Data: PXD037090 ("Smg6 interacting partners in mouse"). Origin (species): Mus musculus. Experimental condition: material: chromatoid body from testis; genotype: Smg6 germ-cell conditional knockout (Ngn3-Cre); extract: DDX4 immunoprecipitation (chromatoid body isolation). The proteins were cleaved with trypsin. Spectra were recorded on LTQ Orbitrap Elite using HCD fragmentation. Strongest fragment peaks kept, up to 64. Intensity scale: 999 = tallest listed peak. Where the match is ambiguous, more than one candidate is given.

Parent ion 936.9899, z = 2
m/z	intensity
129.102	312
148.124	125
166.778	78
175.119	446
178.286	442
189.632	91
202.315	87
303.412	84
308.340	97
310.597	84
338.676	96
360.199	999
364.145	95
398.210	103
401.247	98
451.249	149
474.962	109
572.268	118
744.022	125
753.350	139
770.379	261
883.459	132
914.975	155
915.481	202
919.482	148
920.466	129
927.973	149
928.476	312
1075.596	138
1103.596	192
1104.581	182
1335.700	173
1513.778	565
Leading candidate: FFRSPQQVLPTPDGQR - high, 90%
Chemical formula: C84H129N25O24
Calculated monoisotopic mass: 1871.9642 Da
Error: +0.5 ppm
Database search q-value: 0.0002
Protein match: NADPH:adrenodoxin oxidoreductase, mitochondrial (Fdxr, Q61578)
Protein positions: 310-325
Taxon: Mus musculus
Order not shown by the fragments: F1-R3, P5-V8, P10-D13, G14-Q15
Annotation:
mz,ion
360.199,y3
1513.778,b13
175.119,y1
928.476,prec-NH3++
770.379,y7
1103.596,b9
1335.700,y12
451.249,b3
753.350,y7-NH3
1075.596,a9
883.459,y8